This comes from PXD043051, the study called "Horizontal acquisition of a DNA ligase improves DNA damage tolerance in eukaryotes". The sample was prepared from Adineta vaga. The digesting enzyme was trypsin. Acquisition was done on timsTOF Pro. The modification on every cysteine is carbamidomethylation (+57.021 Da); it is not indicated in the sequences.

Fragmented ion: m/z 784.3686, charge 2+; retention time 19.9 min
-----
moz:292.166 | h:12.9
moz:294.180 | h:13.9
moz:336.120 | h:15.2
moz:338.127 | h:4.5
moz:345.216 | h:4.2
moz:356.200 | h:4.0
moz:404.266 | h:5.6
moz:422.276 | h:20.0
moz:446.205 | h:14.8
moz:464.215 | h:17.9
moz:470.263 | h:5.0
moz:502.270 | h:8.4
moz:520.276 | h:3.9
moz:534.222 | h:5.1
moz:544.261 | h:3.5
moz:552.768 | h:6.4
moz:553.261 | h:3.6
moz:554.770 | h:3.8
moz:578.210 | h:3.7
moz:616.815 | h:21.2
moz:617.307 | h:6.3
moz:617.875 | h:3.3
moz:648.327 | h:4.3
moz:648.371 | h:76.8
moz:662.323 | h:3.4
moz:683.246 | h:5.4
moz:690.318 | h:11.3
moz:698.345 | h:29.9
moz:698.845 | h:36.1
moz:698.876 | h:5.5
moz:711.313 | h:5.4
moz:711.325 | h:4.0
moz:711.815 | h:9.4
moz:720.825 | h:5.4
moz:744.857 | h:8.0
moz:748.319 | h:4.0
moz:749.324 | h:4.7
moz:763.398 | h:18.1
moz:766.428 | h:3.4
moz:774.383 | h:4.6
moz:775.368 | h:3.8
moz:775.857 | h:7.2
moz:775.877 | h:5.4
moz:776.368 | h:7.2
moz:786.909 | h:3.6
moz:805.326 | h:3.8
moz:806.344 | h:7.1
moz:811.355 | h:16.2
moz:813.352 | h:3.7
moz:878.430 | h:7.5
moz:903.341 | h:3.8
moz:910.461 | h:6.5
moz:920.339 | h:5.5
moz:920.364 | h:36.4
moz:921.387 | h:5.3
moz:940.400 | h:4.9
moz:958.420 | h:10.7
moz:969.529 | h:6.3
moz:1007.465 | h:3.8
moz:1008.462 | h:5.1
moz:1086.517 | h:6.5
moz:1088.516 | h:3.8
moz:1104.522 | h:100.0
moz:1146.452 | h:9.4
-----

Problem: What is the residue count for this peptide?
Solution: A total of 13 residues.

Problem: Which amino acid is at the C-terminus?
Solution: Lysine, i.e. K.

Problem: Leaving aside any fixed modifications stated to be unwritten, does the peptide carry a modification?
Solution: None.

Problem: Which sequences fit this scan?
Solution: GDYKPEDDPEKFK
Conf.: 99%

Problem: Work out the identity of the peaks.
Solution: 292.166 is int YK, 294.180 is y2, 336.120 is b3, 404.266 is y3-H2O, 422.276 is y3, 446.205 is b4-H2O, 464.215 is b4, 502.270 is int PEKF, 544.261 is y9-NH3++, 552.768 is y9++, 616.815 is y10++, 648.371 is y5, 690.318 is b6, 698.345 is y11++, 698.845 is y11++ 13C, 711.313 is b12++, 763.398 is y6, 775.368 is precursor-H2O++, 775.857 is precursor-NH3++, 775.877 is precursor-H2O++ 13C, 805.326 is b7, 878.430 is y7, 903.341 is b8-NH3, 920.364 is b8, 1007.465 is y8, 1086.517 is y9-H2O, 1104.522 is y9, 1146.452 is b10

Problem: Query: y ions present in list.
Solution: y2, y3, y5, y6, y7, y8, y9, y10 and y11.

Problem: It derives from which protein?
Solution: Phosphatidylinositol transfer protein N-terminal domain-containing protein (BJG266_LOCUS34531, A0A818S8M2, Adineta steineri), residues 157 to 169; the same sequence is also encoded elsewhere (other genes: 1).

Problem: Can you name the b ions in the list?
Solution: b3, b4, b6, b7, b8, b10 and b12.